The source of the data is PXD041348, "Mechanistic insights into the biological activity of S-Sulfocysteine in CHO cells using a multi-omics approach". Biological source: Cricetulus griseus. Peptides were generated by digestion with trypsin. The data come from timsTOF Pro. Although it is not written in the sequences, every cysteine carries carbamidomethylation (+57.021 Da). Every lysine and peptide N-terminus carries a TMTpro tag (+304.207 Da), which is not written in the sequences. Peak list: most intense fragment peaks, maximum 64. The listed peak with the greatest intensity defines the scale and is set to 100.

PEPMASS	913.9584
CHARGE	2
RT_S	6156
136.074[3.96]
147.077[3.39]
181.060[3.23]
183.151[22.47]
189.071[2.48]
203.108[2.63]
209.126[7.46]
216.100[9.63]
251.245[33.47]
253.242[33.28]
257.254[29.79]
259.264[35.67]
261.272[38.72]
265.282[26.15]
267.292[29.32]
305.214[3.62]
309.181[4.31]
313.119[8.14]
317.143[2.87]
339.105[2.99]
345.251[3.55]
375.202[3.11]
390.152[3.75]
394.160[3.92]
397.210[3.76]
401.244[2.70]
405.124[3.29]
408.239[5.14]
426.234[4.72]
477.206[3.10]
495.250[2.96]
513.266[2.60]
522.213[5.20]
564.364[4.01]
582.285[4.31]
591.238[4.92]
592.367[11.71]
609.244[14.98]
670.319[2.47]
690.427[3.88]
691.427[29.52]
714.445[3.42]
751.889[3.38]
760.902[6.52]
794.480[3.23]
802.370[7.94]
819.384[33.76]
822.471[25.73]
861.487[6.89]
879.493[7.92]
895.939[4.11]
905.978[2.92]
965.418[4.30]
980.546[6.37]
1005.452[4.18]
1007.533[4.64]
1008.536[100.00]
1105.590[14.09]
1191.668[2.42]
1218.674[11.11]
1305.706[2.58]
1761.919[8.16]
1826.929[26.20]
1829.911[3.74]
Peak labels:
394.16: y4
522.21: y5
609.24: y6
819.38: y8
1005.45: y10
592.37: b3
691.43: b4
822.47: b5
879.49: b6
1008.54: b7
1105.59: b8
1218.67: b9
1305.71: b10
591.24: y6-18
861.49: b6-18
564.36: a3
794.48: a5
980.55: a7
189.07: int. MG
216.10: int. SQ
397.21: int. GEPI
426.23: int. PISQ
513.27: int. PISQS
305.21: tag ion
Likeliest peptide: SSIVMGEPISQSSSN (high, 99%)
Modified residues: only the fixed ones; Molecular formula: C69[13C]7H128N18[15N]2O29S; Monoisotopic mass: 1825.9052 Da; Backbone bonds with an ion: 9 of 14; Organism: Cricetulus griseus; Measured neutral mass: 1825.902 Da; Termini: one end was not made by the enzyme; Order taken from the database: S1-I3, S12-N15